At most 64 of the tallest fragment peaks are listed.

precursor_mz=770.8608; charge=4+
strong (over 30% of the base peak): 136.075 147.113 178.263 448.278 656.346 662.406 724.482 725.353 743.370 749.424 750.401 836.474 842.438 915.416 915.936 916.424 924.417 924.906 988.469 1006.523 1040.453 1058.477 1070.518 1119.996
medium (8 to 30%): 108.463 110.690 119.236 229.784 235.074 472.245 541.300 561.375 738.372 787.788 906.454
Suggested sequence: RDGVLDSVTDQDS(fo)KDSTYSM(ox)SSTLSLTK
Match confidence: less likely
Other possibilities: RDGVLDSVTDQDSKDS(fo)TYSM(ox)SSTLSLTK, less likely
Positional isomers that this scan does not fully resolve.
Observed mass: 3079.414 Da
Assigned peaks (best match):
136.075 immonium Y
147.113 y1
235.074 int. SM(ox)
448.278 y4
472.245 b9^2
662.406 y6
725.353 b7-H2O
743.370 b7
836.474 y8
842.438 b8
915.416 b17-H2O^2
924.417 b17^2
1040.453 b19-H2O^2
1119.996 y20^2

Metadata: Peptides were generated by digestion with trypsin. Frag. method: HCD.